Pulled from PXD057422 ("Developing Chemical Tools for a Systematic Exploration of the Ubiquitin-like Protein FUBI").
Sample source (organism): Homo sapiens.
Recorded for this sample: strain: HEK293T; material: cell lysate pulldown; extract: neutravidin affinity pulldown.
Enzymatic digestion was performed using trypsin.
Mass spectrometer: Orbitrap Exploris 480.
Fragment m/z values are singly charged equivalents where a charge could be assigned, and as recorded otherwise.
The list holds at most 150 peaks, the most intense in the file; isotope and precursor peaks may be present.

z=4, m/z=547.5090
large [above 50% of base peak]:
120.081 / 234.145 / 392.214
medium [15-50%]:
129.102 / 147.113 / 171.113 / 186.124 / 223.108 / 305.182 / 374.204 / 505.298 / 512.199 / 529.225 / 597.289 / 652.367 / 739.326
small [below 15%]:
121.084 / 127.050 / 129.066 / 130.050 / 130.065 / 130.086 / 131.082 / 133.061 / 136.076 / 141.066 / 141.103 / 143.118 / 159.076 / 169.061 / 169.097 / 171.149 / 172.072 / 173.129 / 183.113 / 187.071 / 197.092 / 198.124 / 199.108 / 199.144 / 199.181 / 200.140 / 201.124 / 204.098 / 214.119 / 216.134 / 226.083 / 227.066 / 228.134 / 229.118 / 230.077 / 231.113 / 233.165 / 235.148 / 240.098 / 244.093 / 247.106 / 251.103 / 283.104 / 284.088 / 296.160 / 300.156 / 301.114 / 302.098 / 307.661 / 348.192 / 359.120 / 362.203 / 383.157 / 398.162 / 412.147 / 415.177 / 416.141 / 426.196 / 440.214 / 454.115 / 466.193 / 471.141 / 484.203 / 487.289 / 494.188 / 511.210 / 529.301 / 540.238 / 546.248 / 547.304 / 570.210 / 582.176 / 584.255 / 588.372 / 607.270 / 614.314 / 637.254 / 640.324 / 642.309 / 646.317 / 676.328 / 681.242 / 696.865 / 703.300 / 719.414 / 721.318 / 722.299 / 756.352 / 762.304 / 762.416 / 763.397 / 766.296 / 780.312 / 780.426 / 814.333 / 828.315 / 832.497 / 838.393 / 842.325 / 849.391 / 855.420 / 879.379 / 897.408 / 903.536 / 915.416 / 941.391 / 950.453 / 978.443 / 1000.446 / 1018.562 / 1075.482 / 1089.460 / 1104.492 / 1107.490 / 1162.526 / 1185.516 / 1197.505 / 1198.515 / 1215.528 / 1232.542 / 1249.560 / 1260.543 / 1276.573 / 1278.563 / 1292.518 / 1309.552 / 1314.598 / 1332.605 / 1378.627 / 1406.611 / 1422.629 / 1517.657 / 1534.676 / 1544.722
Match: LGEDNINVVEGNEQFISASK plus an aluminium ion in place of three protons (+23.958 Da), site not determined - probable
Species: Bos taurus; Observed mass: 2186.007 Da
Fragment matches: y1 147.113 | y2 234.145 | y3 305.182 | y4 392.214 | y5 505.298 | y6 652.367 | y7 780.426 | y12 1332.605 | b2 171.113 | b3 300.156 | b5 529.225 | b6 642.309 | b7 756.352 | b8 855.420 | b10 1107.490 | b12 1278.563 | y1-H2O 129.102 | y1-NH3 130.086 | y2-H2O 216.134 | y4-H2O 374.204 | y5-H2O 487.289 | y7-H2O 762.416 | y7-NH3 763.397 | y11-H2O 1215.528 | y12-H2O 1314.598 | y18-NH3²⁺ 1000.446 | b5-H2O 511.210 | b5-NH3 512.199 | b7-NH3 739.326 | b8-NH3 838.393 | b12-H2O 1260.543 | b14-H2O 1517.657 | a2 143.118 | a6 614.314 | int(SA-CO) 131.082 | int(SA-H2O) 141.066 | int(SA) 159.076 | int(GE-H2O) 169.061 | int(VV-CO) 171.149 | int(GN) 172.072 | int(IS-CO) 173.129 | int(IS-H2O) 183.113 | int(NV-CO) 186.124 | int(GE) 187.071 | int(VV) 199.144 | int(NI-CO) 200.140 | int(IS) 201.124 | int(NV) 214.119 | int(NE-H2O) 226.083 | int(NI) 228.134 | int(DN) 230.077 | int(NE) 244.093 | int(GNE-H2O) 283.104 | int(GED-H2O) 284.088 | int(GNE) 301.114 | int(GED) 302.098 | int(FIS) 348.192 | int(EDN) 359.120 | int(GEDN) 416.141 | int(E[Cation:Al]GNE) 454.115 | immonium F 120.081 | immonium F isotope 121.084 | y2 isotope 235.148